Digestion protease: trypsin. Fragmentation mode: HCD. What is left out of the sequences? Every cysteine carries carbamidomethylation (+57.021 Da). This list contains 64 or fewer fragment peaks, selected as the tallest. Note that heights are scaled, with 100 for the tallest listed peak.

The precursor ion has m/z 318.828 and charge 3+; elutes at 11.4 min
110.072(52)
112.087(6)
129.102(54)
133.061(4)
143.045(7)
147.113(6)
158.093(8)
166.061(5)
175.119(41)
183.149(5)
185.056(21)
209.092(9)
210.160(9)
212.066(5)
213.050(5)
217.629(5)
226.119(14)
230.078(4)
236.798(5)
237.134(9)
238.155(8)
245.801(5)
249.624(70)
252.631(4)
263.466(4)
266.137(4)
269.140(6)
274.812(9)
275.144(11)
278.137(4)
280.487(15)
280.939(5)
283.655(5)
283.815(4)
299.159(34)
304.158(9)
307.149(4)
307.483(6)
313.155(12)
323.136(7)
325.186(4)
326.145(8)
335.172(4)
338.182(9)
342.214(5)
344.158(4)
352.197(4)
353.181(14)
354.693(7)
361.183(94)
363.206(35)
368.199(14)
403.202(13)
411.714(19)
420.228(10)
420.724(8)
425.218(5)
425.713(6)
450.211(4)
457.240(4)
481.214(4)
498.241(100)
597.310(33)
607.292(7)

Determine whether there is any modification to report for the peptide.
No, none.

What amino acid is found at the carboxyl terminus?
Arginine, i.e. R.

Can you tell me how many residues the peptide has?
Residue count: 8.

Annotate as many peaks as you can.
* 175.119 = y1+ +R
* 304.158 = y2+ +E
* 361.183 = y3+ +G
* 498.241 = y4+ +H
* 249.624 = y4++
* 597.310 = y5+ +V
* 299.159 = y5++
* 363.206 = y6++ +K
* 420.228 = y7++ +N
* 280.487 = y7+++
* 230.078 = b2+ +DN
* 457.240 = b4+ +KV
* 158.093 = y1-NH3+
* 344.158 = y3-NH3+
* 481.214 = y4-NH3+
* 354.693 = y6-NH3++
* 411.714 = y7-NH3++
* 212.066 = b2-H2O+
* 213.050 = b2-NH3+
* 313.155 = precursor-NH3+++
* 237.134 = VH internal
* 342.214 = NKV internal
* 110.072 = Imm-H
* 112.087 = Imm-R-NH3

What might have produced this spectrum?
DNKVHGER, very high, 99%